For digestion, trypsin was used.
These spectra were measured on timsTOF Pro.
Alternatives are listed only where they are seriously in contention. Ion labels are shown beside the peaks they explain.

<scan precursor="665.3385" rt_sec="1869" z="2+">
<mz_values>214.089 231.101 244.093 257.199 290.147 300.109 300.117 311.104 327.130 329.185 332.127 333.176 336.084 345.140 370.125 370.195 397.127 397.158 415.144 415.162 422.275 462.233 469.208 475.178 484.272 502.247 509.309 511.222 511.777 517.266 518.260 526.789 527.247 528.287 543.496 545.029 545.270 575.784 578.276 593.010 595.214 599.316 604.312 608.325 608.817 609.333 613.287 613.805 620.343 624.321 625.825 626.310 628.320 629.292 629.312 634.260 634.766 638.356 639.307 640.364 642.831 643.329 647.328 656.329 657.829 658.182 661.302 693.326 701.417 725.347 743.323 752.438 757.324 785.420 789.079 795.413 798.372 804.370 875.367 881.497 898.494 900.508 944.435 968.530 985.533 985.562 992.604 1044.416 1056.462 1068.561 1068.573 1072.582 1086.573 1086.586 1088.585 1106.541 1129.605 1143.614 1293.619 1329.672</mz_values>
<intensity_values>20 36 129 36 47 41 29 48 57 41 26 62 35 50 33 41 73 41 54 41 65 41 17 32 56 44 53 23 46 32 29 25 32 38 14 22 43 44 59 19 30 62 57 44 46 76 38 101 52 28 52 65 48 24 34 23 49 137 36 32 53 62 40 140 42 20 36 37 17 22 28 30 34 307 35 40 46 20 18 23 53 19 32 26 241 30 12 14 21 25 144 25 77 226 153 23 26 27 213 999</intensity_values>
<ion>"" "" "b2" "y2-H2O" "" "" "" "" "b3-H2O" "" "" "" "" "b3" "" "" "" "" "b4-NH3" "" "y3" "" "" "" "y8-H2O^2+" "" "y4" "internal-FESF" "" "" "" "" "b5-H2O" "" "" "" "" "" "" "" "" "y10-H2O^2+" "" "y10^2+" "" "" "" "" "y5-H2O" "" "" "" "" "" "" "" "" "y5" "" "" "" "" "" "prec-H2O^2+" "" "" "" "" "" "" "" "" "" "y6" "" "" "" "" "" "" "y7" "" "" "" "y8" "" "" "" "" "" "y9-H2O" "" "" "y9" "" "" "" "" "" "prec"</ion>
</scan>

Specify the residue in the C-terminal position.
Lysine, symbol K.

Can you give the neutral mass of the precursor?
M = (m/z − 1.00728) × 2 = 1328.662 Da.

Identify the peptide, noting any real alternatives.
1. NETSLFESFKK - 0.99

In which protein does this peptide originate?
Putative binding protein BruAb2_0648 (BruAb2_0648, Q577X5), residues 279 to 289.

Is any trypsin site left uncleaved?
Yes: after K10 (1 in all).

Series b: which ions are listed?
b2 and b3.